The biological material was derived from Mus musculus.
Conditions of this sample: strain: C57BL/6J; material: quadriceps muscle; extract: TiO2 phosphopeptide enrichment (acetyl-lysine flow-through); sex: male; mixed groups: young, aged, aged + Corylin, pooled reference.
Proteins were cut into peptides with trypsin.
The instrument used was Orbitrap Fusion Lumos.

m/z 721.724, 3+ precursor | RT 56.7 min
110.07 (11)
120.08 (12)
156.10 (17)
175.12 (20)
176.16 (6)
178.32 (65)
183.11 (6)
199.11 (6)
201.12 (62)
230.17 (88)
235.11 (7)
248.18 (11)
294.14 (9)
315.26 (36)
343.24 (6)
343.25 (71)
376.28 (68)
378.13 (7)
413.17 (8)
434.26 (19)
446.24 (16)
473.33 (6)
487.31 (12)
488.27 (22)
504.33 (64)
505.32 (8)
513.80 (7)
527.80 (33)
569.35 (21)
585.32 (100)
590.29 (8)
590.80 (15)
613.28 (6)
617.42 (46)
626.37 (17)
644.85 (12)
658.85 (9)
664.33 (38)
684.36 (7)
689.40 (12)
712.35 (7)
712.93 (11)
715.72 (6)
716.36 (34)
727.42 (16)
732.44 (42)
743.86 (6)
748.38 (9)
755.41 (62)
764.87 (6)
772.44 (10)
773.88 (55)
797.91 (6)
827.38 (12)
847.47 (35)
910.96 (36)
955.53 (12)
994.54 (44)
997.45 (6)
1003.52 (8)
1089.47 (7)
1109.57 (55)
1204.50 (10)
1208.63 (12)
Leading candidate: (tmt)-IPEGEK(lac)VDFDDIQK(tmt)
Posterior probability: 65%
Runners-up: other (35%)
Fragment ions:
120.08,F immonium
230.17,whole tag
315.26,a1
343.25,b1
376.28,y1
378.13,int DFD
413.17,int PEGE
487.31,y2-NH3
504.33,y2
527.80,b7^2
569.35,b3
585.32,b8^2
613.28,int PEGEK(lac)
617.42,y3
626.37,b4
658.85,b9^2
712.35,int PEGEK(lac)V
715.72,precursor-H2O^3
716.36,b10^2
727.42,a5
732.44,y4
755.41,b5
764.87,b11-H2O^2
773.88,b11^2
797.91,y11^2
847.47,y5
910.96,y13^2
955.53,b6
994.54,y6
1109.57,y7
1208.63,y8